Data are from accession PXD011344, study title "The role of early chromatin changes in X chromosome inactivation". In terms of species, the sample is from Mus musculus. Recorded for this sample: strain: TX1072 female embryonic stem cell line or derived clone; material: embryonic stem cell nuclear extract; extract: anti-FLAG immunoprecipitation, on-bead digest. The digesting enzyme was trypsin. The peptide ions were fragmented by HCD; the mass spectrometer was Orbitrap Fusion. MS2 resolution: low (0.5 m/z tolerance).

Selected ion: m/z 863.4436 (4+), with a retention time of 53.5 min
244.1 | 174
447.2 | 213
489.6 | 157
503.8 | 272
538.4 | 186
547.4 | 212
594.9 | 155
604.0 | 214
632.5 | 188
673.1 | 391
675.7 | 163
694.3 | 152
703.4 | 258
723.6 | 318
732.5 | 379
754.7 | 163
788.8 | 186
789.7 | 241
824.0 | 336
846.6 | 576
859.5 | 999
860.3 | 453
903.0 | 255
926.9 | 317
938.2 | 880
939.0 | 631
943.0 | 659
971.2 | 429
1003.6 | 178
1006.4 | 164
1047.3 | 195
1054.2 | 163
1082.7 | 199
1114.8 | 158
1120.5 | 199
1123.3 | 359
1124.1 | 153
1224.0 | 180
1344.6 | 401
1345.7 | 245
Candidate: KRPSAEHSLSIGSLLDISNTPESSIHYGETPK (confidence 0.90)
Chemical formula: C149H240N42O52
Theoretical neutral mass: 3449.7427 Da
Error: +0.8 ppm
Explained intensity: 57%
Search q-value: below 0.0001
Fragment assignments:
| m/z | ion |
|---|---|
| 244.1 | y2 |
| 447.2 | b8²⁺ |
| 503.8 | b9²⁺ |
| 547.4 | b10²⁺ |
| 604.0 | b11²⁺ |
| 632.5 | b12²⁺ |
| 673.1 | y12²⁺ |
| 694.3 | y6 |
| 703.4 | b20³⁺ |
| 723.6 | y13²⁺ |
| 732.5 | b14²⁺ |
| 788.8 | b15²⁺ |
| 824.0 | y15²⁺ |
| 846.6 | b16²⁺ |
| 903.0 | b17²⁺ |
| 938.2 | y17²⁺ |
| 971.2 | y27³⁺ |
| 1003.6 | b19²⁺ |
| 1006.4 | b9 |
| 1054.2 | b20²⁺ |
| 1123.3 | y21²⁺ |
| 1344.6 | y12 |
| 1345.7 | y12 iso1 |